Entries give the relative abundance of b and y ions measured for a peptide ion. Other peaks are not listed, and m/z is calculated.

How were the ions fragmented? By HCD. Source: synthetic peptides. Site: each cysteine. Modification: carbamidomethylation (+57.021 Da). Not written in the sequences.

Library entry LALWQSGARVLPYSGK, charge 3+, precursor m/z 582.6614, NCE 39
147.113 0.71 "y1"
185.128 1.00 "b2"
204.134 0.60 "y2"
291.166 0.68 "y3"
298.213 0.11 "b3"
454.230 0.21 "y4"
551.282 0.60 "y5"
567.817 0.19 "y11(2+)"
631.846 0.34 "y12(2+)"
724.886 0.36 "y13(2+)"
781.428 0.15 "y14(2+)"
1047.595 0.10 "y10"
1082.611 0.08 "b10"
1134.627 0.29 "y11"
1262.685 0.16 "y12"

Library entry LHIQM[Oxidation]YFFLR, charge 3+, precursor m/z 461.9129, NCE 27
175.119 0.15 "y1"
218.139 0.03 "y3(2+)"
246.650 0.07 "b4(2+)"
251.150 0.17 "b2"
288.203 0.16 "y2"
291.674 0.04 "y4(2+)"
320.168 0.23 "b5(2+)"
364.234 0.09 "b3"
373.205 0.01 "y5(2+)"
401.699 0.02 "b6(2+)"
435.271 1.00 "y3"
446.723 0.01 "y6(2+)"
492.293 0.38 "b4"
582.340 0.85 "y4"
635.824 0.01 "y9(2+)"
639.328 0.49 "b5"
745.403 0.30 "y5"
802.392 0.23 "b6"
892.439 0.02 "y6"
949.460 0.02 "b7"

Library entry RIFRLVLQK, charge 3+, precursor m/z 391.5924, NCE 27
147.113 0.22 "y1"
270.192 0.02 "b2"
275.171 0.02 "y2"
287.185 0.06 "b4(2+)"
343.727 0.05 "b5(2+)"
388.255 0.04 "y3"
393.261 0.35 "b6(2+)"
417.261 0.01 "b3"
449.803 0.78 "b7(2+)"
452.292 0.01 "y7(2+)"
508.834 0.02 "y8(2+)"
513.832 1.00 "b8(2+)"
600.408 0.02 "y5"
785.514 0.01 "b6"
898.599 0.01 "b7"

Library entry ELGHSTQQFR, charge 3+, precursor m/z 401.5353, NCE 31
175.119 1.00 "y1"
243.134 0.02 "b2"
322.187 0.51 "y2"
383.696 0.02 "y6(2+)"
441.209 0.03 "b8(2+)"
450.246 0.62 "y3"
452.225 0.05 "y7(2+)"
480.736 0.04 "y8(2+)"
524.246 0.04 "b5"
537.278 0.01 "y9(2+)"
578.305 0.11 "y4"
679.352 0.09 "y5"
766.384 0.24 "y6"

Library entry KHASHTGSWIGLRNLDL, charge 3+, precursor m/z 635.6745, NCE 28
132.102 0.16 "y1"
247.129 0.13 "y2"
266.161 0.05 "b2"
281.148 0.04 "b5(2+)"
331.672 0.06 "b6(2+)"
337.198 0.02 "b3"
360.183 0.03 "b7(2+)"
403.699 0.09 "b8(2+)"
457.277 0.05 "y8(2+)"
496.738 0.47 "b9(2+)"
553.281 0.38 "b10(2+)"
561.289 0.06 "b5"
581.791 0.07 "b11(2+)"
630.357 0.17 "y5"
672.867 0.02 "y12(2+)"
716.384 0.04 "b13(2+)"
719.358 0.02 "b7"
743.441 0.10 "y6"
773.405 0.07 "b14(2+)"
784.913 0.04 "y14(2+)"
800.462 1.00 "y7"
806.390 0.07 "b8"
820.431 0.11 "y15(2+)"
829.947 0.14 "b15(2+)"
887.461 0.26 "b16(2+)"
888.961 0.37 "y16(2+)"
913.547 0.29 "y8"
992.470 0.10 "b9"
1099.626 0.07 "y9"
1186.658 0.05 "y10"
1243.679 0.06 "y11"

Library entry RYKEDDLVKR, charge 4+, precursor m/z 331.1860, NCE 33
175.119 0.93 "y1"
201.645 0.03 "y3(2+)"
258.187 0.11 "y4(2+)"
289.158 0.06 "b4(2+)"
303.214 1.00 "y2"
315.700 0.08 "y5(2+)"
320.172 0.42 "b2"
346.672 0.11 "b5(2+)"
373.214 0.06 "y6(2+)"
402.282 0.71 "y3"
404.185 0.23 "b6(2+)"
448.267 0.15 "b3"
515.366 0.19 "y4"
577.309 0.11 "b4"
630.393 0.12 "y5"
692.336 0.11 "b5"
745.420 0.07 "y6"
807.363 0.15 "b6"
874.463 0.03 "y7"

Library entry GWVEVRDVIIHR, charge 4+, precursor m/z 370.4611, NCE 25
156.593 0.05 "y2(2+)"
175.119 0.24 "y1"
213.135 0.14 "y3(2+)"
244.108 0.42 "b2"
269.677 0.08 "y4(2+)"
312.178 0.38 "y2"
319.211 0.03 "y5(2+)"
336.542 0.07 "y8(3+)"
379.556 0.08 "y9(3+)"
412.579 0.56 "y10(3+)"
425.262 0.70 "y3"
454.775 0.03 "y7(2+)"
504.309 0.82 "y8(2+)"
538.346 0.16 "y4"
568.830 1.00 "y9(2+)"
618.365 0.06 "y10(2+)"
637.414 0.02 "y5"
752.441 0.02 "y6"

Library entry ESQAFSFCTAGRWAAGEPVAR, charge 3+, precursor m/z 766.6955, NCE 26
175.119 0.08 "y1"
345.140 0.07 "b3"
416.178 0.10 "b4"
442.277 0.07 "y4"
563.246 0.03 "b5"
585.312 0.13 "y11(2+)"
620.831 0.09 "y12(2+)"
628.341 0.08 "y6"
671.355 0.12 "y13(2+)"
699.378 0.13 "y7"
751.370 0.29 "y14(2+)"
770.416 0.06 "y8"
824.904 0.33 "y15(2+)"
868.420 1.00 "y16(2+)"
941.954 0.68 "y17(2+)"
977.473 0.46 "y18(2+)"
1169.617 0.03 "y11"

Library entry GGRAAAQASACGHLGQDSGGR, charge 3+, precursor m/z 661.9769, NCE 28
376.194 0.45 "y4"
385.699 0.12 "b9(2+)"
463.726 0.28 "y9(2+)"
492.236 0.21 "y10(2+)"
572.252 0.13 "y11(2+)"
598.273 0.85 "b13(2+)"
619.279 0.13 "y6"
654.815 0.59 "b14(2+)"
676.301 1.00 "y7"
683.326 0.22 "b15(2+)"
789.385 0.68 "y8"
804.868 0.68 "b17(2+)"
841.427 0.15 "b10"
983.465 0.12 "y10"
1058.480 0.42 "b12"
1143.496 0.13 "y11"

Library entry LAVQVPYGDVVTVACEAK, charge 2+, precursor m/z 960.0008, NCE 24
147.113 0.01 "y1"
185.128 0.06 "b2"
218.150 0.01 "y2"
284.197 0.11 "b3"
412.255 0.40 "b4"
507.223 0.03 "y4"
511.324 0.45 "b5"
578.260 0.07 "y5"
608.377 0.01 "b6"
677.329 0.02 "y6"
704.842 0.13 "y13(2+)"
754.377 0.05 "y14(2+)"
771.440 0.01 "b7"
778.376 0.06 "y7"
818.406 0.02 "y15(2+)"
867.940 0.01 "y16(2+)"
877.445 0.02 "y8"
943.488 0.01 "b9"
976.513 0.03 "y9"
1091.540 0.02 "y10"
1141.625 0.01 "b11"
1148.562 0.05 "y11"
1311.625 0.03 "y12"
1408.678 1.00 "y13"
1507.746 0.09 "y14"

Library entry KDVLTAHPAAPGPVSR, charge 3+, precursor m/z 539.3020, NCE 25
175.119 0.02 "y1"
229.640 0.01 "y4(2+)"
244.129 0.06 "b2"
262.151 0.01 "y2"
306.677 0.21 "y6(2+)"
342.195 0.06 "y7(2+)"
343.198 0.04 "b3"
361.219 0.01 "y3"
383.216 0.24 "b7(2+)"
426.240 1.00 "y9(2+)"
431.743 0.04 "b8(2+)"
456.282 0.02 "b4"
458.272 0.04 "y4"
467.261 0.41 "b9(2+)"
494.770 0.09 "y10(2+)"
502.780 0.67 "b10(2+)"
515.294 0.05 "y5"
530.288 0.02 "y11(2+)"
551.306 0.02 "b11(2+)"
557.329 0.01 "b5"
579.817 0.03 "b12(2+)"
580.812 0.12 "y12(2+)"
612.346 0.79 "y6"
628.366 0.10 "b6"
637.354 0.21 "y13(2+)"
677.878 0.01 "b14(2+)"
683.383 0.30 "y7"
686.888 0.29 "y14(2+)"
721.394 0.01 "b15(2+)"
744.402 0.82 "y15(2+)"
754.421 0.09 "y8"
765.425 0.53 "b7"
851.473 0.32 "y9"
933.515 0.01 "b9"
988.532 0.02 "y10"
1004.552 0.06 "b10"
1059.569 0.01 "y11"

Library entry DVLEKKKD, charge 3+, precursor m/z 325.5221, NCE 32
134.045 0.18 "y1"
215.103 0.16 "b2"
259.668 0.06 "y4(2+)"
262.140 0.52 "y2"
324.190 0.12 "y5(2+)"
380.732 1.00 "y6(2+)"
390.235 0.48 "y3"
430.266 0.07 "y7(2+)"
518.330 0.62 "y4"
647.372 0.50 "y5"
760.456 0.05 "y6"